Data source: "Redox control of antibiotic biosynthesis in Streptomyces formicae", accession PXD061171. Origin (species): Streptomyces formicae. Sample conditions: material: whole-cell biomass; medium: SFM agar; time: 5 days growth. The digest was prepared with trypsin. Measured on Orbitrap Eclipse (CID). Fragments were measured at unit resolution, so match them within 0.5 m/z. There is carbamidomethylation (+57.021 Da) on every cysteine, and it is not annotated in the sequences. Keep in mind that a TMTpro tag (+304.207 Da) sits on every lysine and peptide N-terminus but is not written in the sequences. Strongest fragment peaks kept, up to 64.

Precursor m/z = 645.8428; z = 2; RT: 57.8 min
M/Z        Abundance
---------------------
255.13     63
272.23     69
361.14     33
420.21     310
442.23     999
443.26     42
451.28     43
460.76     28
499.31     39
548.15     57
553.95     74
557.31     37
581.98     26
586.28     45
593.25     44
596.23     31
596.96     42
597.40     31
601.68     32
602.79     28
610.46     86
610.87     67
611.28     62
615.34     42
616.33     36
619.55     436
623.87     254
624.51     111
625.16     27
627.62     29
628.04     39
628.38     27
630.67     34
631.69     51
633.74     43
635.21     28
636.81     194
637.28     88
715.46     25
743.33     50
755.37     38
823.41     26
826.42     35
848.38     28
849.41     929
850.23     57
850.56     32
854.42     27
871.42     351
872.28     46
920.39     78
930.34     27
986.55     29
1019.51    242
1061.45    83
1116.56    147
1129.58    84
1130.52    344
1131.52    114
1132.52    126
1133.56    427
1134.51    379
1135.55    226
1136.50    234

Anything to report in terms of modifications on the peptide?
No, there is none to report.

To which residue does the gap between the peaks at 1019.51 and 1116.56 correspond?
Spacing 97.05 -> proline (P), residue mass 97.05.

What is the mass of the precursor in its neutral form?
1289.671 Da, calculated as (m/z − 1.00728) × 2.

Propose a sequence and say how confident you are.
DQWDAVPR - near certain

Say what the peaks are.
272.23 (y2) | 442.23 (y4) | 557.31 (y5) | 743.33 (y6) | 871.42 (y7) | 420.21 (b1) | 849.41 (b4) | 920.39 (b5) | 1019.51 (b6) | 1116.56 (b7) | 255.13 (y2-17) | 854.42 (y7-17) | 636.81 (p-18^2) | 443.26 (y4 iso1) | 850.23 (b4 iso1) | 872.28 (y7 iso1)

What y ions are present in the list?
y2, y4, y5, y6 and y7.

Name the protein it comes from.
Transcriptional regulator, TetR family (KY5_2473, A0A291Q6Y8), residues 65 to 72.

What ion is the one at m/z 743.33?
The signal at m/z 743.33 corresponds to y6, namely the last 6 residues (WDAVPR), charge 1+.